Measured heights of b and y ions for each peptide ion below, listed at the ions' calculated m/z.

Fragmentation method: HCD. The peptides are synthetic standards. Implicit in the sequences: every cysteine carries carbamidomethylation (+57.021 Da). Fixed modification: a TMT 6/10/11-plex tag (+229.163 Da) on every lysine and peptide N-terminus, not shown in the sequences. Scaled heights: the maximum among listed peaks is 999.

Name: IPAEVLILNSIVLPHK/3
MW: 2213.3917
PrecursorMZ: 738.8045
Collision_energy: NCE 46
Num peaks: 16
257.171 270 y2++
305.697 80 y3++
343.254 519 b1
376.276 739 y1
440.307 20 b2
511.344 70 b3
513.335 420 y2
610.387 709 y3
640.387 809 b4
723.471 70 y4
739.455 999 b5
822.540 40 y5
852.539 719 b6
965.623 190 b7
1078.707 30 b8
1192.750 10 b9

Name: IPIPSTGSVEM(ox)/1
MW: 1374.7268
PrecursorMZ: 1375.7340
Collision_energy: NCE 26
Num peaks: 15
343.254 260 b1
440.307 30 b2
553.391 639 b3
639.265 30 y6
650.444 20 b4
726.297 10 y7
737.476 80 b5
823.350 799 y8
838.524 120 b6
895.545 60 b7
936.434 10 y9
982.577 100 b8
1033.487 999 y10
1081.646 210 b9
1210.688 310 b10

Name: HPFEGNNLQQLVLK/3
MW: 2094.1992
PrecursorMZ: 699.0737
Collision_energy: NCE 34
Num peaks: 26
306.179 10 b3++
367.229 440 b1
370.700 80 b4++
376.276 599 y1
399.211 90 b5++
456.232 230 b6++
464.282 20 b2
489.360 999 y2
513.254 759 b7++
569.796 490 b8++
588.428 809 y3
611.350 130 b3
633.825 310 b9++
697.854 310 b10++
701.512 440 y4
740.393 130 b4
754.396 80 b11++
797.414 50 b5
829.571 270 y5
911.457 90 b6
957.629 130 y6
1025.500 170 b7
1070.714 10 y7
1138.584 140 b8
1266.643 90 b9
1394.701 10 b10

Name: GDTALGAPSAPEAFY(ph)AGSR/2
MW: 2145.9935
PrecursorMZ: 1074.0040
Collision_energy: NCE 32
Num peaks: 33
175.119 130 y1
262.151 40 y2
287.192 50 b1
319.172 90 y3
390.210 80 y4
402.219 470 b2
503.266 170 b3
574.303 420 b4
633.239 60 y5
666.785 10 y12++
687.387 430 b5
744.409 450 b6
780.308 70 y6
815.446 999 b7
851.345 200 y7
912.499 20 b8
980.387 10 y8
999.531 120 b9
1070.568 290 b10
1077.440 370 y9
1148.477 90 y10
1235.509 90 y11
1296.663 70 b12
1332.562 539 y12
1367.700 30 b13
1403.599 50 y13
1460.621 230 y14
1514.769 20 b14
1573.705 70 y15
1644.742 30 y16
1745.789 70 y17
1757.798 10 b15
1972.889 20 b18

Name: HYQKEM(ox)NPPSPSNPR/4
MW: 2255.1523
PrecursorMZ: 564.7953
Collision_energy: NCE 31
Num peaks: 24
175.119 80 y1
272.172 70 y2
285.653 90 y5++
329.679 90 b3++
339.208 60 b4+++
367.229 80 b1
377.696 110 y7++
382.222 200 b5+++
426.222 799 y8++
431.234 230 b6+++
469.248 669 b7+++
473.247 50 y4
501.599 240 b8+++
508.308 110 b4++
530.292 50 b2
570.299 529 y5
572.829 150 b5++
646.347 140 b6++
657.331 290 y6
658.351 100 b3
703.369 999 b7++
754.384 799 y7
851.437 270 y8
965.480 40 y9

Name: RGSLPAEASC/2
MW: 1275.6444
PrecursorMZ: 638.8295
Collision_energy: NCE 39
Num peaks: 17
179.048 809 y1
266.081 579 y2
337.118 50 y3
370.734 250 b5++
386.271 70 b1
406.253 260 b6++
470.774 999 b7++
506.293 300 b8++
530.325 70 b3
549.809 80 b9++
634.250 50 y6
643.409 170 b4
740.462 20 b5
811.499 130 b6
940.541 350 b7
1011.578 70 b8
1098.610 30 b9